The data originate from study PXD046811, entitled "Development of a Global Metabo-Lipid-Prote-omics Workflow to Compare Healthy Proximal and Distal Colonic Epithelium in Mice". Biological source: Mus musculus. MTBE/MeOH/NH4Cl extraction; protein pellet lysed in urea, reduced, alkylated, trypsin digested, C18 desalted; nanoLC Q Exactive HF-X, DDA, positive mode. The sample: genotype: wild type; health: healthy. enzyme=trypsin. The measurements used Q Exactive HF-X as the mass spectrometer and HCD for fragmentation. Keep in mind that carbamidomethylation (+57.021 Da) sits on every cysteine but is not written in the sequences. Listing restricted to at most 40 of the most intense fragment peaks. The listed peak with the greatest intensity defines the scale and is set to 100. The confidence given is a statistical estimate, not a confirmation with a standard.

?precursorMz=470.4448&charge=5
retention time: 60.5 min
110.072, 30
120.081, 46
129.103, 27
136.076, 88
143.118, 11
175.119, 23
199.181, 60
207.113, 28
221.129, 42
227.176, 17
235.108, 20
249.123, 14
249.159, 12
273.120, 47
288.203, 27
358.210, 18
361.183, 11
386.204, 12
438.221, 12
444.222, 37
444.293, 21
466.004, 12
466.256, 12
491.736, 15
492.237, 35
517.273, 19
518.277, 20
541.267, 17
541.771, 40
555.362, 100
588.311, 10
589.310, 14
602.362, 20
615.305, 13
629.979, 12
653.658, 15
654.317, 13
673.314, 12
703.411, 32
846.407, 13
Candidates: {"LLYAVNTHCHADHITGTGVLR": 0.90}
Modified residues: only the fixed ones
Molecular formula: C102H162N32O30S
Mass error: +0.9 ppm
Explained intensity: 35%
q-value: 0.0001
Neutral mass: 2347.188 Da
Peaks accounted for:
110.072, 30 H immonium
120.081, 46 unknown
129.103, 27 unknown
136.076, 88 Y immonium
143.118, 11 unknown
175.119, 23 y1
199.181, 60 a2
207.113, 28 unknown
221.129, 42 unknown
227.176, 17 b2
235.108, 20 unknown
249.123, 14 unknown
249.159, 12 unknown
273.120, 47 unknown
288.203, 27 y2
358.210, 18 unknown
361.183, 11 unknown
386.204, 12 int AVNT
438.221, 12 unknown
444.222, 37 unknown
444.293, 21 y4
466.004, 12 unknown
466.256, 12 unknown
491.736, 15 unknown
492.237, 35 unknown
517.273, 19 unknown
518.277, 20 unknown
541.267, 17 unknown
541.771, 40 unknown
555.362, 100 unknown
588.311, 10 unknown
589.310, 14 unknown
602.362, 20 y6
615.305, 13 unknown
629.979, 12 y17^3+
653.658, 15 y18^3+
654.317, 13 unknown
673.314, 12 unknown
703.411, 32 y7
846.407, 13 unknown